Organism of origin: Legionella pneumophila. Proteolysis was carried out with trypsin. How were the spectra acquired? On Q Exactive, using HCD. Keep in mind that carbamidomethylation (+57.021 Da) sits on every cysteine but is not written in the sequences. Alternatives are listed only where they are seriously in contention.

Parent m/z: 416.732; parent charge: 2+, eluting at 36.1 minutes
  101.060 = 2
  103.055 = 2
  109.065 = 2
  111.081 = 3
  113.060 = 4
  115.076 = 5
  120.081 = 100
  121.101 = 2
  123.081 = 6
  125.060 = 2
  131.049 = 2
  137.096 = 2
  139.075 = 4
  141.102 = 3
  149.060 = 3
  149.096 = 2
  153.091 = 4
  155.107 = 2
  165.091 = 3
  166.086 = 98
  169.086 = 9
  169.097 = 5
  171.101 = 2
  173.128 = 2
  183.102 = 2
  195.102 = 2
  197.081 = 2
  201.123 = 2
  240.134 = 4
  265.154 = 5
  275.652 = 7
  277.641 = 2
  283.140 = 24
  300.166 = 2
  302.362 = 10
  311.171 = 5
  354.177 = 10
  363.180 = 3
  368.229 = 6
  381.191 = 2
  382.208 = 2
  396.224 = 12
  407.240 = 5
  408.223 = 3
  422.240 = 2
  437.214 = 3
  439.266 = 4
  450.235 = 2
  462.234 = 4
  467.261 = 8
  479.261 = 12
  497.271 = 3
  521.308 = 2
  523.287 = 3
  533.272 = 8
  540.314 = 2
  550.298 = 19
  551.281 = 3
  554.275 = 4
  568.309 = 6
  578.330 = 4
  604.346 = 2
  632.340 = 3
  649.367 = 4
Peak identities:
166.086 → y1 +F
265.154 → y2 +V
169.097 → b2 +AP
240.134 → b3 +A
354.177 → b4 +N
467.261 → b5 +L
568.309 → b6 +T
450.235 → b5-NH3
550.298 → b6-H2O
551.281 → b6-NH3
649.367 → b7-H2O
141.102 → a2
439.266 → a5
540.314 → a6
173.128 → int. TV-CO
201.123 → int. TV
283.140 → int. PAN
396.224 → int. PANL
497.271 → int. PANLT
120.081 → immonium F
Possible sequences:
- APANLTVF (prob. 99%)
Modifications: none
Elemental formula: C39H61N9O11
Cleavages seen: 6 of 7
Measured neutral mass: 831.449 Da
Termini: one end was not made by the enzyme